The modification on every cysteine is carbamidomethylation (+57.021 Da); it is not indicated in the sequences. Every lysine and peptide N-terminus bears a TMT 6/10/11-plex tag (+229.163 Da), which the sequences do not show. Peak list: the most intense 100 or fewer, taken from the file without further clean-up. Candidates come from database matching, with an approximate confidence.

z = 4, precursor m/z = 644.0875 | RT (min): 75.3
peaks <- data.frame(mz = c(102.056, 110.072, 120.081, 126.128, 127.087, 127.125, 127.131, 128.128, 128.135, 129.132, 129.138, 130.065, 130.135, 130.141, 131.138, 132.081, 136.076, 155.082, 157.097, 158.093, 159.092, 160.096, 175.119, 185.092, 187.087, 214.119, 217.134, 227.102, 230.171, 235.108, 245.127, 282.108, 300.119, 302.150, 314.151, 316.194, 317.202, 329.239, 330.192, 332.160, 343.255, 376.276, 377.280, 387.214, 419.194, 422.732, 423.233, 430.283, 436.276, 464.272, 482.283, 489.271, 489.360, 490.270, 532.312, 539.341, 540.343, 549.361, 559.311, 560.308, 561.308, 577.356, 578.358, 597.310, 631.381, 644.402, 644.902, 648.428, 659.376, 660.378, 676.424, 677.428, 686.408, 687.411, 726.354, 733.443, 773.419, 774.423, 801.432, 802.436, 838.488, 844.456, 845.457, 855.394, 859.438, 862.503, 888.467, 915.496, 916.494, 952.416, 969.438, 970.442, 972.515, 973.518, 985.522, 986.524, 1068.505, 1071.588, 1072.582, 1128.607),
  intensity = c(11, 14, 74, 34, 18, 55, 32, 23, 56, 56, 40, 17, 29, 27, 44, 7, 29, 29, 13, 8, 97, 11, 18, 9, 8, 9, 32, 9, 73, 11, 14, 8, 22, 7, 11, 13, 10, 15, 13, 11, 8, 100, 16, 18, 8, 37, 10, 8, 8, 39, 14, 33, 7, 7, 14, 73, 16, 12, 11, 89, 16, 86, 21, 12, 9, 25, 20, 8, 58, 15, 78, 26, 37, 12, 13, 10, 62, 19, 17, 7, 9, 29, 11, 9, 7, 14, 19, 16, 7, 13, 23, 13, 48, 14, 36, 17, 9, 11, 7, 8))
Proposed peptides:
- VCAVNAAGVGPFSEPSDFYK, 99%
Mods: only the fixed ones
Calculated monoisotopic mass: 2572.3038 Da
Explained intensity: 67%
Backbone bonds with an ion: 16 of 19
Protein: Titin (Ttn, A2ASS6)
Protein positions: 28929-28948
Stretches of unproven order: P11-E14
Annotation:
* 102.056 = immonium E
* 120.081 = immonium F
* 126.128 = reporter ion
* 127.087 = internal GP-CO
* 127.125 = reporter ion
* 127.131 = reporter ion
* 128.128 = reporter ion
* 128.135 = reporter ion
* 129.132 = reporter ion
* 129.138 = reporter ion
* 130.135 = reporter ion
* 130.141 = reporter ion
* 131.138 = reporter ion
* 136.076 = immonium Y
* 155.082 = internal GP
* 157.097 = internal GV
* 185.092 = internal PS
* 214.119 = internal VN
* 217.134 = internal PF-CO
* 227.102 = internal EP
* 230.171 = whole tag
* 235.108 = internal FS
* 245.127 = internal PF
* 282.108 = internal PSD-H2O
* 300.119 = internal PSD
* 302.150 = internal GPF
* 314.151 = internal PFS-H2O
* 329.239 = b1
* 332.160 = internal PFS
* 376.276 = y1
* 377.280 = y1 isotope
* 489.271 = b2
* 490.270 = b2 isotope
* 532.312 = a3
* 539.341 = y2
* 540.343 = y2 isotope
* 560.308 = b3
* 561.308 = b3 isotope
* 631.381 = a4
* 659.376 = b4
* 660.378 = b4 isotope
* 686.408 = y3
* 687.411 = y3 isotope
* 773.419 = b5
* 774.423 = b5 isotope
* 801.432 = y4
* 802.436 = y4 isotope
* 844.456 = b6
* 845.457 = b6 isotope
* 888.467 = y5
* 915.496 = b7
* 916.494 = b7 isotope
* 972.515 = b8
* 973.518 = b8 isotope
* 985.522 = y6
* 986.524 = y6 isotope
* 1071.588 = b9
* 1128.607 = b10

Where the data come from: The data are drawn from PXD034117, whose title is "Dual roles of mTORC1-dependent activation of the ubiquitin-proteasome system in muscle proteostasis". Sampled organism(s): Mus musculus. Conditions of this sample: material: skeletal muscle. The digestion used trypsin. Instrument used: Q Exactive HF.